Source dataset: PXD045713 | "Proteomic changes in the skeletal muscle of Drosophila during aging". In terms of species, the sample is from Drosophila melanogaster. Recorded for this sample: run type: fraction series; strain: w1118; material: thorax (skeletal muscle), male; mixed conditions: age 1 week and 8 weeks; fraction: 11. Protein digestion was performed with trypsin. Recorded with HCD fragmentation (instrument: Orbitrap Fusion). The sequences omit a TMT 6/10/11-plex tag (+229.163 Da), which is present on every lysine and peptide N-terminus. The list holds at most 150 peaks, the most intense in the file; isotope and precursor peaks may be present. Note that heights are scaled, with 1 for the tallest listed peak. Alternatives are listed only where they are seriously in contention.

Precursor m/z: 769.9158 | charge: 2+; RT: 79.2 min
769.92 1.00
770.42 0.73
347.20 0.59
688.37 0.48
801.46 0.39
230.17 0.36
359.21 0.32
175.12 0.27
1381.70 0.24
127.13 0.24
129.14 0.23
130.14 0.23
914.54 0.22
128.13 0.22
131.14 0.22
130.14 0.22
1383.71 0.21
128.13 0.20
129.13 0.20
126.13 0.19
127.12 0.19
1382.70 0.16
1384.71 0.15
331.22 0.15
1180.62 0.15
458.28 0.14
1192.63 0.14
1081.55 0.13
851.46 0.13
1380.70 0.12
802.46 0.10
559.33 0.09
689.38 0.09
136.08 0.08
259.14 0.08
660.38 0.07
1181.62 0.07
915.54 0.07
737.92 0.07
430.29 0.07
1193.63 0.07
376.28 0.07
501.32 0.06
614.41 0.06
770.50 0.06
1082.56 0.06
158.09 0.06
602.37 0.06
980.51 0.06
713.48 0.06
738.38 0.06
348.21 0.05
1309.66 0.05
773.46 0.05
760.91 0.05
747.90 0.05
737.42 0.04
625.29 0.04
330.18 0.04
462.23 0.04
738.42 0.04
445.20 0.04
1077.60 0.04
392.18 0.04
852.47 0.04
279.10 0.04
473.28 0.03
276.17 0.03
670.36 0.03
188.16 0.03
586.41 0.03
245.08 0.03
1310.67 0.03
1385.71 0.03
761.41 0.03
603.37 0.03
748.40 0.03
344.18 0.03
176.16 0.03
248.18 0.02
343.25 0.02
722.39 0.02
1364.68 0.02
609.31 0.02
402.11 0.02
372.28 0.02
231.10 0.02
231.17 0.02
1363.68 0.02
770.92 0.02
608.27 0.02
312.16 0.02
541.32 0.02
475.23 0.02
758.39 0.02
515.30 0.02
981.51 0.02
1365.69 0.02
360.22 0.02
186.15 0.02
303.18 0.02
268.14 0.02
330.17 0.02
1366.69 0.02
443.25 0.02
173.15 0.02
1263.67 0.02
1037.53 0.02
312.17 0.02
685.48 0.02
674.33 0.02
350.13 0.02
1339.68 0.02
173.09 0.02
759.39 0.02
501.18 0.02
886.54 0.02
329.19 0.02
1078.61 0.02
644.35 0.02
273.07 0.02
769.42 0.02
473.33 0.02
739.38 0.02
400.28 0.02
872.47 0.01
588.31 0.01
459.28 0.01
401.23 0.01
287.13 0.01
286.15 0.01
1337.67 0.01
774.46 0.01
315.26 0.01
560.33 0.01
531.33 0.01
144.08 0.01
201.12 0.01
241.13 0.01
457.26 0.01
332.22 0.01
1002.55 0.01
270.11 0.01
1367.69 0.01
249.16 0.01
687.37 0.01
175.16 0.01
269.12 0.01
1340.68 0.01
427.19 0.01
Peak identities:
126.13  reporter
127.12  reporter
127.13  reporter
128.13  reporter
128.13  reporter
129.13  reporter
129.14  reporter
130.14  reporter
130.14  reporter
131.14  reporter
136.08  imm(Y)
158.09  y1-NH3
173.09  int. AT
175.12  y1
201.12  int. VT
230.17  tag ion
231.10  int. TE
231.17  tag ion isotope
259.14  y2-NH3
276.17  y2
279.10  int. YD
312.16  int. VTE-H2O
329.19  y3-H2O
330.17  int. VTE
330.18  y3-NH3
331.22  a1
332.22  a1 isotope
344.18  int. TEI
347.20  y3
348.21  y3 isotope
350.13  int. YDA
359.21  b1
360.22  b1 isotope
392.18  int. LYD
430.29  a2
443.25  int. VTEI
445.20  y4-NH3
457.26  int. TEIL
458.28  b2
459.28  b2 isotope
462.23  y4
531.33  a3
541.32  b3-H2O
559.33  b3
560.33  b3 isotope
608.27  y5-NH3
625.29  y5
660.38  a4
670.36  b4-H2O
688.37  b4
689.38  b4 isotope
738.38  y6
739.38  y6 isotope
760.91  prec-H2O(2+)
761.41  prec-H2O(2+) isotope
769.92  prec(2+)
770.42  prec(2+) isotope
770.92  prec(2+) 2nd isotope
773.46  a5
774.46  a5 isotope
801.46  b5
802.46  b5 isotope
851.46  y7
852.47  y7 isotope
886.54  a6
914.54  b6
915.54  b6 isotope
980.51  y8
981.51  y8 isotope
1077.60  b7
1078.61  b7 isotope
1081.55  y9
1082.56  y9 isotope
1180.62  y10
1181.62  y10 isotope
1192.63  b8
1193.63  b8 isotope
1263.67  b9
Call: EVTEILYDATR
Confidence: very high, 99%
Other contenders: none in contention
Calculated mass: 1537.8191 Da | Intensity explained: 78% | Bond coverage: 10 of 10 | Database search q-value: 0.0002 | Species: Drosophila melanogaster | Measured neutral mass: 1537.817 Da